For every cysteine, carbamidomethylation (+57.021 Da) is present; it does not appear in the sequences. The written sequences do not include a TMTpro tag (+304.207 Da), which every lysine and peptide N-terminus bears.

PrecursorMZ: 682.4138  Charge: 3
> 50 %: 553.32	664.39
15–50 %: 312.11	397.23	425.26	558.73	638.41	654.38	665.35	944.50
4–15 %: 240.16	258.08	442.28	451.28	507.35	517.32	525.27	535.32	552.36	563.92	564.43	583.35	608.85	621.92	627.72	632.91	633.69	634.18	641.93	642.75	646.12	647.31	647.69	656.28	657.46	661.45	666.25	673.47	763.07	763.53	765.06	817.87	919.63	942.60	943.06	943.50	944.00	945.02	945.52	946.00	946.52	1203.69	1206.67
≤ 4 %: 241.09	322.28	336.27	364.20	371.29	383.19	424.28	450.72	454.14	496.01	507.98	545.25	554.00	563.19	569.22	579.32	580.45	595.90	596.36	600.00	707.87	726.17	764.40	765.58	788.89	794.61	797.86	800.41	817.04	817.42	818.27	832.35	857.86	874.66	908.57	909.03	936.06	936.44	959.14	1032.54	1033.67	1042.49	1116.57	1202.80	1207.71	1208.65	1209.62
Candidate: KYLLSSLDASLAR
Certainty: high, 90%
Close rivals: -
Chemical formula: C80[13C]14H159N19[15N]4O26
Calculated mass: 2044.2178 Da
Precursor mass error: +0.9 ppm
Cleavages seen: 6 of 12
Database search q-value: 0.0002
Protein match: Putative ion channel subunit (KY5_5152c, A0A291QED4)
Protein positions: 128-140
Precursor neutral mass: 2044.220 Da
Order not fixed by the main ion series: Y2-L3, S6-D8, A9-A12
Peaks accounted for: 517.32 is y5; 832.35 is y8; 919.63 is y9; 1032.54 is y10; 654.38 is y12^2; 765.06 is b8^2; 936.06 is b12^2; 1033.67 is y10+i

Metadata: The biological material was derived from Streptomyces formicae. Conditions of this sample: material: whole-cell biomass; medium: SFM agar; time: 5 days growth. Protein cleavage by trypsin. Peptides were fragmented with CID and the spectra were recorded on Orbitrap Eclipse. Low-resolution MS/MS; allow 0.5 m/z on fragment masses.